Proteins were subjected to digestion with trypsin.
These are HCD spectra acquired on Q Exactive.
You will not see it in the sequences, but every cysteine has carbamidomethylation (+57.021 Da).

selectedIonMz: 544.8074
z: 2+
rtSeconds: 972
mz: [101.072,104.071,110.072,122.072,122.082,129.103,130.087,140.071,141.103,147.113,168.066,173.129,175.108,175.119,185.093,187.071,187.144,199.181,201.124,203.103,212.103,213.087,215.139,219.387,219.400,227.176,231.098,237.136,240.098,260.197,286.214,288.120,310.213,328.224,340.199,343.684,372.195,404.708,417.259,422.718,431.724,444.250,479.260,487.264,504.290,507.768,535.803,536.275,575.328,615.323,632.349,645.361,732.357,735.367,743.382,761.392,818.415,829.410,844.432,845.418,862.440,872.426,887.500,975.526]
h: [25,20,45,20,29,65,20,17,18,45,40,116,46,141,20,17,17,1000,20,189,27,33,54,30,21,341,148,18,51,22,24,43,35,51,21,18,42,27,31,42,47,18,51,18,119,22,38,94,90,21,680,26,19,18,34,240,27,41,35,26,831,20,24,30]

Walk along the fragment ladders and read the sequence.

Neutral mass 1087.600 Da (precursor m/z 544.8074, 2+).

Start at 19.018 (water plus a proton) and follow the y series from the C-terminus:
y1 175.119: +156.101 = R
y? 417.259: +242.140 = tentatively E + L/I, or K + N, order unknown
y? 504.290: +87.031 = S
y? 575.328: +71.038 = A
y? 632.349: +57.021 = G
y? 761.392: +129.043 = E
y? 862.440: +101.048 = T
y? 975.526: +113.086 = L/I
From the final y ion to the full peptide (MH+): 113.08 = L/I

b series read N-terminus first; origin at a proton (1.007):
b2 227.176: +226.169 = perhaps L/I + L/I
b3 328.224: +101.048 = T

Sequence with mass gaps: LLTEGAS{242.140}R. Leu and Ile weigh the same, so both are written L.

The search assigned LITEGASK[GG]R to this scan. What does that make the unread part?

K[GG] accounts for the 242.140 gap (calc. 242.138).
Total: 1087.599 Da calculated, 1087.600 Da from the precursor.

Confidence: secure
Fragment annotation: [(175.12, "y1"), (417.26, "y2"), (504.29, "y3"), (575.33, "y4"), (632.35, "y5"), (761.39, "y6"), (862.44, "y7"), (431.72, "y7++"), (975.53, "y8"), (227.18, "b2"), (328.22, "b3"), (487.26, "y3-NH3"), (615.32, "y5-NH3"), (743.38, "y6-H2O"), (372.20, "y6-H2O++"), (844.43, "y7-H2O"), (845.42, "y7-NH3"), (422.72, "y7-H2O++"), (479.26, "y8-H2O++"), (310.21, "b3-H2O"), (199.18, "a2"), (535.80, "parent-H2O++"), (187.07, "internal-EG"), (187.14, "internal-IT-CO"), (203.10, "internal-TE-CO"), (213.09, "internal-TE-H2O"), (215.14, "internal-IT"), (231.10, "internal-TE"), (288.12, "internal-TEG")]